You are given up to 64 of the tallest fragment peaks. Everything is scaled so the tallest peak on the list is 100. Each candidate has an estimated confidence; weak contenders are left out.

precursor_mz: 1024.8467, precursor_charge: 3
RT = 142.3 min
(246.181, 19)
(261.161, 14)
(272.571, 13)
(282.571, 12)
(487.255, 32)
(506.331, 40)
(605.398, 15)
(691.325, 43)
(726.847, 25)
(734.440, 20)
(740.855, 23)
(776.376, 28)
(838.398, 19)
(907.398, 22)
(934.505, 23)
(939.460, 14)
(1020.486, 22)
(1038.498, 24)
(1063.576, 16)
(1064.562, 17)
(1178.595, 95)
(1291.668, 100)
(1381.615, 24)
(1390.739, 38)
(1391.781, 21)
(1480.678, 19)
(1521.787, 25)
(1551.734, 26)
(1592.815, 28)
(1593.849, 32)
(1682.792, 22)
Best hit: VMAHSSPQSILDDVAMVLDEEAEVFIVK (highly likely)
Monoisotopic mass: 3071.5195 Da
Precursor mass error: -0.4 ppm
Measured neutral mass: 3071.518 Da
Order taken from the database: V1-Q8, S9-I10, L11-D13, E20-A22, F25-I26, V27-K28
Assignments: 246.181 is y_2; 506.331 is y_4; 605.398 is y_5; 691.325 is b_13++; 734.440 is y_6; 740.855 is b_14++; 776.376 is b_15++; 838.398 is b_8; 907.398 is b_9-H2O; 939.460 is b_18-NH3++; 1020.486 is b_10-H2O; 1038.498 is b_10; 1063.576 is y_9; 1178.595 is y_10; 1291.668 is y_11; 1381.615 is b_13; 1390.739 is y_12; 1521.787 is y_13; 1551.734 is b_15; 1592.815 is y_14; 1682.792 is b_16

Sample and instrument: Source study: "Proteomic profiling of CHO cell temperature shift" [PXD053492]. Species of origin: Cricetulus griseus. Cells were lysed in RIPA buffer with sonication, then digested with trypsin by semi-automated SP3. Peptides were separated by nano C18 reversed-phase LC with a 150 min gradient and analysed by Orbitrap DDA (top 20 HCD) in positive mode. Conditions of this sample: strain: CHO-K1 (monoclonal antibody producing); material: cells; medium: SFM-II; treatment: temperature shift to 31 °C. Digested with trypsin. Instrument: Orbitrap Eclipse (fragmentation by HCD).